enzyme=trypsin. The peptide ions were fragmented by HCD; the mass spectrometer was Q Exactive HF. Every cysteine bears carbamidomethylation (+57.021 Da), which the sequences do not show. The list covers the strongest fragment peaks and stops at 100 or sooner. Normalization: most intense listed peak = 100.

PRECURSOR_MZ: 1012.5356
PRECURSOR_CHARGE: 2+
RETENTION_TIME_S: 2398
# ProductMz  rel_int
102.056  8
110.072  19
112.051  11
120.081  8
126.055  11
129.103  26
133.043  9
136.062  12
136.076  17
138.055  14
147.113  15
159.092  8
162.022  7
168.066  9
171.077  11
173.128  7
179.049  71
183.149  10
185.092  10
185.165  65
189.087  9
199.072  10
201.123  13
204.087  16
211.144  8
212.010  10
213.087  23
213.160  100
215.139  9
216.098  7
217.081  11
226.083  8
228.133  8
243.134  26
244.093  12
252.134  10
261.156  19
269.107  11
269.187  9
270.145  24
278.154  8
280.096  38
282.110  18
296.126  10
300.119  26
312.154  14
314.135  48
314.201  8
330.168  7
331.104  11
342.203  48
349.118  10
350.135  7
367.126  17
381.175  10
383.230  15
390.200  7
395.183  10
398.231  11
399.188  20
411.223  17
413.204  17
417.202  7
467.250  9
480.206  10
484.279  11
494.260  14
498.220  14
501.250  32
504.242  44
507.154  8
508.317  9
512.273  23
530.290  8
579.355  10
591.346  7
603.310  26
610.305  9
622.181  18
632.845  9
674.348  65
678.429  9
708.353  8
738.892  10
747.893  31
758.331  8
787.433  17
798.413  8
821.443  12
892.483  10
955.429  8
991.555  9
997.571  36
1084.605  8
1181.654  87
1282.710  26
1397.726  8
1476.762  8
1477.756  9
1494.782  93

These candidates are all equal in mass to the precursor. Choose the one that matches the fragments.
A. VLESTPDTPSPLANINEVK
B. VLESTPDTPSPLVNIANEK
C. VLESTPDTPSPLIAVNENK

C, namely VLESTPDTPSPLIAVNENK.

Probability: 99%
Labelled peaks: 102.056 is imm(E), 129.103 is y1-H2O, 147.113 is y1, 171.077 is int. ST-H2O, 183.149 is int. PL-CO, 185.092 is int. PS, 185.165 is a2, 189.087 is int. ST, 199.072 is int. ES-H2O, 211.144 is int. PL, 213.087 is int. PD, 213.160 is b2, 215.139 is int. LE-CO, 216.098 is int. NE-CO, 217.081 is int. ES, 226.083 is int. NE-H2O, 243.134 is int. LE, 244.093 is int. NE, 261.156 is y2, 296.126 is int. TPD-H2O, 312.154 is int. LES-H2O, 314.135 is int. TPD, 330.168 is int. LES, 342.203 is b3, 390.200 is y3, 411.223 is b4-H2O, 498.220 is int. PDTPS, 504.242 is y4, 508.317 is int. PSPLI, 512.273 is b5-H2O, 530.290 is b5, 579.355 is int. PSPLIA, 603.310 is y5, 632.845 is y12-H2O²⁺, 674.348 is y6, 738.892 is y14-H2O²⁺, 747.893 is y14²⁺, 787.433 is y7, 798.413 is y15²⁺, 997.571 is y9, 1084.605 is y10, 1181.654 is y11, 1282.710 is y12, 1397.726 is y13, 1476.762 is y14-H2O, 1477.756 is y14-NH3, 1494.782 is y14